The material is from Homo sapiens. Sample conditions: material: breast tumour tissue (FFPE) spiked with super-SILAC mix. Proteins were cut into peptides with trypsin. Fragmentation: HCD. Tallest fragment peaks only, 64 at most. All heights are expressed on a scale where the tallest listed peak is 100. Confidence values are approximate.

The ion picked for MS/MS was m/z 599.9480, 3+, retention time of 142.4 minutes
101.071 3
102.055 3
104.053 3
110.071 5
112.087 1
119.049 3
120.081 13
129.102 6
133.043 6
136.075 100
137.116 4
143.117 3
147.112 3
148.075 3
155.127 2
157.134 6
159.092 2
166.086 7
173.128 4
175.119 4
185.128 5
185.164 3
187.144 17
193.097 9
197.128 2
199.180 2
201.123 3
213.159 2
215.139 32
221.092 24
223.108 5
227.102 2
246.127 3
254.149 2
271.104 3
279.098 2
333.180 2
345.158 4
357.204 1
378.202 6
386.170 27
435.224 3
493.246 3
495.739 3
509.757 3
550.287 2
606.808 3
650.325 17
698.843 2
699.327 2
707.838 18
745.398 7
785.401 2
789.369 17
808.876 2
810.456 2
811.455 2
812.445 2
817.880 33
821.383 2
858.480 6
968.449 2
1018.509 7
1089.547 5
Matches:
- YGYDSNLFSFESGRR - 99%
Modifications: none | Formula: C80H112N22O26 | Monoisotopic mass: 1796.8118 Da | Precursor mass error: +5.8 ppm | Intensity explained: 53% | Cleavages seen: 7 of 14 | Measured neutral mass: 1796.822 Da | Residues the ladder does not order: N6-L7, F8-R14
Identified fragments: E immonium (102.055), R-NH3 immonium (112.087), F immonium (120.081), Y immonium (136.075), y1 (175.119), a2 (193.097), b2 (221.092), internal YD (279.098), y8(2+) (493.246), y10(2+) (606.808), y11(2+) (650.325), y12-NH3(2+) (699.327), y12(2+) (707.838), y13(2+) (789.369), y14-H2O(2+) (808.876), y14(2+) (817.880), y7-NH3 (821.383), y8-NH3 (968.449)